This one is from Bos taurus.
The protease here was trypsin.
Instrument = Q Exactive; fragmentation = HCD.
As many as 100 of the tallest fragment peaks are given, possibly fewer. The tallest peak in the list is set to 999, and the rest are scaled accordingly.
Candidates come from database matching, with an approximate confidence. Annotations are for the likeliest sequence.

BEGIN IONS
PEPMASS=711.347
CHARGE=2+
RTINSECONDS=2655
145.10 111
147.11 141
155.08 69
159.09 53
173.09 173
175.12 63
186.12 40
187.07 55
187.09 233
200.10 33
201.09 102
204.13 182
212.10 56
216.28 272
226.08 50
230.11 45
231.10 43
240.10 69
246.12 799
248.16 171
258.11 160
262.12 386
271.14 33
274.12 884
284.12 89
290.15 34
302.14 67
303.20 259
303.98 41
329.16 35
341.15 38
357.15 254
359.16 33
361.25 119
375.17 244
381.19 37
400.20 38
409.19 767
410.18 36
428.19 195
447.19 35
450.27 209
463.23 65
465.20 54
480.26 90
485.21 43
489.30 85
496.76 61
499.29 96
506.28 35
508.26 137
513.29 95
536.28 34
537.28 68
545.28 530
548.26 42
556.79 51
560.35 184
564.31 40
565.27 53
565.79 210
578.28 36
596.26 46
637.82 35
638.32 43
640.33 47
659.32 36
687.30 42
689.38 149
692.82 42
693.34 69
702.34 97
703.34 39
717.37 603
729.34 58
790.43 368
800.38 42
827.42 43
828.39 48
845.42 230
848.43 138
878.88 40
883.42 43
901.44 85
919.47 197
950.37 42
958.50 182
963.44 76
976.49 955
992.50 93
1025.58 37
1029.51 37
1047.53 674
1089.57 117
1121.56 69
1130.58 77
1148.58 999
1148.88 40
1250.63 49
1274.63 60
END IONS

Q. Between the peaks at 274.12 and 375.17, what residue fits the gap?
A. A difference of 101.05 is observed; it matches threonine (T), residue mass 101.05.

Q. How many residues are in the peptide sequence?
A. Its length is 13 residues.

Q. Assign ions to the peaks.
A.
- 147.11: y1+
- 248.16: y2+
- 361.25: y3+
- 489.30: y4+
- 689.38: y6+
- 790.43: y7+
- 919.47: y8+
- 976.49: y9+
- 1047.53: y10+
- 1148.58: y11+
- 274.12: b2+
- 375.17: b3+
- 1029.51: y10-H2O+
- 1130.58: y11-H2O+
- 565.79: y11-H2O++
- 659.32: y12-NH3++
- 357.15: b3-H2O+
- 428.19: b4-H2O+
- 485.21: b5-H2O+
- 246.12: a2+
- 702.34: p-H2O++
- 145.10: internal TA-CO
- 155.08: internal TA-H2O
- 173.09: internal TA
- 187.07: internal GE
- 200.10: internal AQ
- 201.09: internal EA
- 212.10: internal TAG-H2O
- 230.11: internal TAG
- 231.10: internal ET
- 240.10: internal AGE-H2O
- 258.11: internal AGE
- 284.12: internal TEA-H2O
- 302.14: internal TEA
- 359.16: internal TAGE
- 159.09: imm(W)

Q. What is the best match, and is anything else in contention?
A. SWTAGETEAQITK
Reliability: 95%
Other contenders: -